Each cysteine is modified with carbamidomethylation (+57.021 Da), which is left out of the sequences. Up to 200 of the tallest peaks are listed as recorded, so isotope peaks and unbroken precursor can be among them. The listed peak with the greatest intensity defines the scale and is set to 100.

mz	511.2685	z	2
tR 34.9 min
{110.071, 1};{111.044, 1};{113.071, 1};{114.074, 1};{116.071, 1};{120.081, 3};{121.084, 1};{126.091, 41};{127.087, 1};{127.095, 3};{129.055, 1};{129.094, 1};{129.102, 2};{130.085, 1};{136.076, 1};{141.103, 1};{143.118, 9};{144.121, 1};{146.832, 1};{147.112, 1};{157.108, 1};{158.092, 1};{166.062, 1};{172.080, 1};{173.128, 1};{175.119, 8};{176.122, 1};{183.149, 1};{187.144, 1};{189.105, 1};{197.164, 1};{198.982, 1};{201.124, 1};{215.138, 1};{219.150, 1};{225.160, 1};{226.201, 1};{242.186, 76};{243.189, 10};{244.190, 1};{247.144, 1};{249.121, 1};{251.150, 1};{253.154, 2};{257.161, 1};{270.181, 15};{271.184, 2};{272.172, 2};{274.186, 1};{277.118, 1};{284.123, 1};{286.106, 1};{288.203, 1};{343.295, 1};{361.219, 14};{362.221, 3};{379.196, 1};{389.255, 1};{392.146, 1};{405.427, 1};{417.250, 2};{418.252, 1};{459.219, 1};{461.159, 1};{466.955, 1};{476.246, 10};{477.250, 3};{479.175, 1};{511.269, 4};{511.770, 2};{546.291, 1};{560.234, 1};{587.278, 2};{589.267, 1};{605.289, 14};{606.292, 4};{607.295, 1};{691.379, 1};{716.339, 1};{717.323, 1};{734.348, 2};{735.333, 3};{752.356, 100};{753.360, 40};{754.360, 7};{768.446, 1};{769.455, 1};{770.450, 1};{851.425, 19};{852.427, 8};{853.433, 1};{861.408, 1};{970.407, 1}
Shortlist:
1. [Acetyl]-KVFEDSVR (98%)
Mods: acetylation on the N-terminus
Formula: C45H72N12O15
Precursor mass error: -1.5 ppm
Explained intensity: 84%
Protein's organism: Homo sapiens
Order not shown by the fragments: none
Interpreted peaks:
ion	m/z
imm. F	120.081
imm. F isotope	121.084
a1	143.118
a1 isotope	144.121
y1-H2O	157.108
y1-NH3	158.092
y1	175.119
y1 isotope	176.122
internal VF-CO	219.150
a2	242.186
a2 isotope	243.189
a2 2nd isotope	244.190
internal VF	247.144
internal FE-CO	249.121
b2-NH3	253.154
y2-NH3	257.161
b2	270.181
b2 isotope	271.184
y2	274.186
internal FE	277.118
y3	361.219
y3 isotope	362.221
a3	389.255
internal FED	392.146
b3	417.250
b3 isotope	418.252
y4-NH3	459.219
y4	476.246
y4 isotope	477.250
internal FEDS	479.175
prec++	511.269
prec++ isotope	511.770
b4	546.291
y5-H2O	587.278
y5	605.289
y5 isotope	606.292
y5 2nd isotope	607.295
y6-H2O	734.348
y6-NH3	735.333
y6	752.356
y6 isotope	753.360
y6 2nd isotope	754.360
y7	851.425
y7 isotope	852.427
y7 2nd isotope	853.433

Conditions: The biological source of the sample is Homo sapiens. The proteins were cleaved with trypsin. Fragmentation mode: HCD.